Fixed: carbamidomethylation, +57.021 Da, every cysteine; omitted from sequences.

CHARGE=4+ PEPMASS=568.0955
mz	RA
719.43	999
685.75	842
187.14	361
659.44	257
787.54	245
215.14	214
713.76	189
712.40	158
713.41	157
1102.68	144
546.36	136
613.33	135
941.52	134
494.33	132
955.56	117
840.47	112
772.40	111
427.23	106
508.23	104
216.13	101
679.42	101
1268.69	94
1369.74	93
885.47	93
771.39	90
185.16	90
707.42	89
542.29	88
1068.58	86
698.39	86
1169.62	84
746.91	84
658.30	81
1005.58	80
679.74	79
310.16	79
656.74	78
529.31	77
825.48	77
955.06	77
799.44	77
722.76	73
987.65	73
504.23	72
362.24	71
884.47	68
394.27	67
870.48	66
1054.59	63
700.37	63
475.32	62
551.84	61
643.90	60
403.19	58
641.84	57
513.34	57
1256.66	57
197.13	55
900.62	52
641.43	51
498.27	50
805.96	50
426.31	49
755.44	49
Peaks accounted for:
m/z 362.24: y3
m/z 475.32: y4
m/z 546.36: y5
m/z 659.44: y6
m/z 787.54: y7
m/z 394.27: y7^2
m/z 900.62: y8
m/z 987.65: y9
m/z 494.33: y9^2
m/z 1102.68: y10
m/z 551.84: y10^2
m/z 643.90: y12^2
m/z 679.42: y13^2
m/z 656.74: y18^3
m/z 685.75: y19^3
m/z 719.43: y20^3
m/z 215.14: b2
m/z 700.37: b6
m/z 1054.59: b10
m/z 1369.74: b13
m/z 805.96: b15^2
m/z 641.43: y6-H2O
m/z 197.13: b2-H2O
m/z 187.14: a2
m/z 216.13: SK internal
m/z 426.31: IKLA internal
Top candidate: ITSNQRIVAALDSIKLALSKK
Conf.: secure
Mods: none; Chemical formula: C100H181N29O30; Error: -0.0 ppm; Intensity explained: 57%; Protein match: Phosphoglycerate kinase (Pgk, Q01604); Neutral mass: 2268.353 Da

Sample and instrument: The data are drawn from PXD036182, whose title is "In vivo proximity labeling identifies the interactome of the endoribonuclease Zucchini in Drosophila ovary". Organism: Drosophila melanogaster. Recorded for this sample: material: ovary; genotype: transgenic Zucchini-TurboID; treatment: bait: Zucchini-TurboID; extract: streptavidin-enriched biotinylated peptides. The sample was digested using trypsin. MS/MS on Orbitrap Eclipse, fragmentation by HCD.